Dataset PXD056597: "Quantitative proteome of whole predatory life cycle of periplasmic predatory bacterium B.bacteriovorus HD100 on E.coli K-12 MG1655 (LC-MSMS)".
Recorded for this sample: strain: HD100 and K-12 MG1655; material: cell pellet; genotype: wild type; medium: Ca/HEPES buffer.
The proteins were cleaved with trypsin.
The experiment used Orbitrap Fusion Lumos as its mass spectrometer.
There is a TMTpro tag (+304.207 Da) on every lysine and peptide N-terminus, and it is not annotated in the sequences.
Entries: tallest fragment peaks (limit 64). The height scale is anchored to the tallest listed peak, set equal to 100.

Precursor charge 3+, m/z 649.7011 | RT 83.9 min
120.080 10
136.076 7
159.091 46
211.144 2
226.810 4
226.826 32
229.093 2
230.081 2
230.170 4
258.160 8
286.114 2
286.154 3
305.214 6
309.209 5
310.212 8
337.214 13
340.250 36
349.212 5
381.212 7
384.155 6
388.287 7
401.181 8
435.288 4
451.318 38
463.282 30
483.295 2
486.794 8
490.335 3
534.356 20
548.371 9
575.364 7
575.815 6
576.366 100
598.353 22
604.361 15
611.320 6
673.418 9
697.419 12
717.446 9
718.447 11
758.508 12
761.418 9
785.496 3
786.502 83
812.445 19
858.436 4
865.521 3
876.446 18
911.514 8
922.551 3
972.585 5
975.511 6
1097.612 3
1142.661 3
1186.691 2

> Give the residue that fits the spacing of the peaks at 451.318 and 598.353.
The spacing comes out at 147.035. That corresponds to methionine (M) with oxidation, residue mass 147.035.

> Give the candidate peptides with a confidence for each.
1. SALPIWVDYM[+15.9949]K, probability 99%

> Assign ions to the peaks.
b3	576.366
b5	786.502
imm W	159.091
y1	451.318
b2	463.282
y2	598.353
y2-CH4SO	534.356
y4-CH4SO	812.445
y4	876.446
y3-CH4SO	697.419
a5	758.508
y3	761.418
b4	673.418
a3	548.371
internal WV-CO	258.160
internal WVD	401.181
y5-CH4SO	911.514
y3++	381.212
imm Y	136.076
intact tag	305.214
internal PIWVD	611.320
y5	975.511
b6	972.585
y3-CH4SO++	349.212
a2	435.288
y4-H2O	858.436
internal WV	286.154
internal LP	211.144

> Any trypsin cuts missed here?
No, none.